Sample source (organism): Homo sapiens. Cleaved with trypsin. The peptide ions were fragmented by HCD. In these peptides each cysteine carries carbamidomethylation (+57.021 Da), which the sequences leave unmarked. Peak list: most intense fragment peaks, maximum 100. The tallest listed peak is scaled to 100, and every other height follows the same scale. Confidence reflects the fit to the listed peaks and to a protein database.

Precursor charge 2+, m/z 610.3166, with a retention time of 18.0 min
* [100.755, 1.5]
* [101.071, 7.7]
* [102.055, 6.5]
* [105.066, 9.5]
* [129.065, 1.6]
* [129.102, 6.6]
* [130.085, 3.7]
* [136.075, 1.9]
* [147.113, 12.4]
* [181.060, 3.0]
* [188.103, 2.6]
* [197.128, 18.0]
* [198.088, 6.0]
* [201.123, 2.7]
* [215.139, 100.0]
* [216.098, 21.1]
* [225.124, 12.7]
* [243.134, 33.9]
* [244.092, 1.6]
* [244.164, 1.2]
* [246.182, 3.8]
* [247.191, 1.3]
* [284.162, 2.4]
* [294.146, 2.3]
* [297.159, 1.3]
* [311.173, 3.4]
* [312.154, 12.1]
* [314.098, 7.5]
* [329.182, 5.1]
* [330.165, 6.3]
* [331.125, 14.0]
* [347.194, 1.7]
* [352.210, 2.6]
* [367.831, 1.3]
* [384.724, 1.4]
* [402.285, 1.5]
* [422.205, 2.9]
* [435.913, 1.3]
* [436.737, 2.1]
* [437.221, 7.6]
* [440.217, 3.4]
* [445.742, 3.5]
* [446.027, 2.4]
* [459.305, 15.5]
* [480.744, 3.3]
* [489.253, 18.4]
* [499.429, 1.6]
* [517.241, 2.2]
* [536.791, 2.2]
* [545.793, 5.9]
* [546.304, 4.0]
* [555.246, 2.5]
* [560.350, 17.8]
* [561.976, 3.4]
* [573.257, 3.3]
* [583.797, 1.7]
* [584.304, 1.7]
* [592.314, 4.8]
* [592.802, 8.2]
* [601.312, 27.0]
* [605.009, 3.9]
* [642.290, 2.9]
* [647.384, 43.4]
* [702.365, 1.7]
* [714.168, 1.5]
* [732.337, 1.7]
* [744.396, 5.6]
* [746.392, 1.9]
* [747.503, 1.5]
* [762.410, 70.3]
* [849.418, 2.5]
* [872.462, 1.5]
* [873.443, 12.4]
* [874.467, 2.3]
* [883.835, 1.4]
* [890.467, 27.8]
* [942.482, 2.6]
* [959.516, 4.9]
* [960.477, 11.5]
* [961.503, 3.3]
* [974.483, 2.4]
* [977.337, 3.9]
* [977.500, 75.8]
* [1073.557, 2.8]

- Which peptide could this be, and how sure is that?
  ELSQDSTGRVK
Match confidence: very strong, 99%

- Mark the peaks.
  Imm-Q 101.071
a1 102.055
y1-H2O 129.102
y1-NH3 130.085
y1 147.113
int(SQ-CO) 188.103
int(SQ-H2O) 198.088
int(LS) 201.123
a2 215.139
int(SQ) 216.098
b2-H2O 225.124
b2 243.134
int(QD) 244.092
y2 246.182
int(LSQ-H2O) 311.173
b3-H2O 312.154
int(LSQ) 329.182
b3 330.165
int(SQD) 331.125
y3 402.285
y8-H2O++ 436.737
y8-NH3++ 437.221
b4-H2O 440.217
y8++ 445.742
y4 459.305
y9-NH3++ 480.744
y9++ 489.253
y10-H2O++ 536.791
y10++ 545.793
b5-H2O 555.246
y5 560.350
b5 573.257
precursor-H2O++ 601.312
y6 647.384
y7-H2O 744.396
y7 762.410
y8-H2O 872.462
y8-NH3 873.443
y8 890.467
y9-NH3 960.477
y9 977.500
y10-NH3 1073.557

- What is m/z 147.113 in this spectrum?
  The peak at m/z 147.113 is the ion y1, which here means the last residue (K), charge 1+.

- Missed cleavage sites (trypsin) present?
  1 left uncut: after R9.